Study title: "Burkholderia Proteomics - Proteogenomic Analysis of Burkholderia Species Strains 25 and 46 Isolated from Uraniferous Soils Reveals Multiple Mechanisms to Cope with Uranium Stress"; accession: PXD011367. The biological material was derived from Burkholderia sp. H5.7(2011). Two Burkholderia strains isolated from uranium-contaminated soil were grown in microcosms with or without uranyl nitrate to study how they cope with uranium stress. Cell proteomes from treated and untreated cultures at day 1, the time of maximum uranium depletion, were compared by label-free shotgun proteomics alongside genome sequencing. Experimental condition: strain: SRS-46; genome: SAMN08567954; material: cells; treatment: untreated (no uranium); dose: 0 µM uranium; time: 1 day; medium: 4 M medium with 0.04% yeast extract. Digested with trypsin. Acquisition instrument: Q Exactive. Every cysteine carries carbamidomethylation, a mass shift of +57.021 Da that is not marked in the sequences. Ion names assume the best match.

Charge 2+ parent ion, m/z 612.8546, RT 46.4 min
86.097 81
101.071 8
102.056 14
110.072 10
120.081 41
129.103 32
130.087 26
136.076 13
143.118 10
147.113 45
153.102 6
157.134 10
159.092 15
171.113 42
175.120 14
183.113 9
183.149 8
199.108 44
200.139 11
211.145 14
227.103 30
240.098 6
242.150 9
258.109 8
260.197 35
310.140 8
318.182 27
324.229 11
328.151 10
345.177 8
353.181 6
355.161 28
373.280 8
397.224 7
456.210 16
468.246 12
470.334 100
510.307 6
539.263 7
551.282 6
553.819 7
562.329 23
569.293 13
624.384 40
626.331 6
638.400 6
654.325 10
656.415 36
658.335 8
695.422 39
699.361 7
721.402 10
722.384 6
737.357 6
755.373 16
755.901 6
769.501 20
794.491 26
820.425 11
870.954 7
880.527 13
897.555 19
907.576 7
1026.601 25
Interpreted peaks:
y4 470.334
imm(L/I) 86.097
y1 147.113
b2 199.108
a2 171.113
y5 656.415
y2 260.197
y1-H2O 129.103
internal-PE 227.103
internal-PEQ 355.161
y1-NH3 130.087
y8 1026.601
y9^2+ 562.329
y6 769.501
y7 897.555
b6 755.373
b4 456.210
imm(W) 159.092
imm(E) 102.056
internal-PL 211.145
b5 569.293
y7-NH3 880.527
internal-PEQL 468.246
internal-PLL 324.229
internal-PEQLW 654.325
b3 328.151
internal-QL 242.150
internal-EQ 258.109
y3 373.280
b3-H2O 310.140
internal-PL-CO 183.149
imm(Q) 101.071
internal-LWP 397.224
y9-NH3^2+ 553.819
b6-H2O 737.357
internal-EQ-H2O 240.098
internal-LWPL 510.307
b5-H2O 551.282
Candidates:
1. TPEQLWPLLK	fair
2. TPEQLWPILK	speculative
The sequence fits with Ile and with Leu.
Measured neutral mass: 1223.695 Da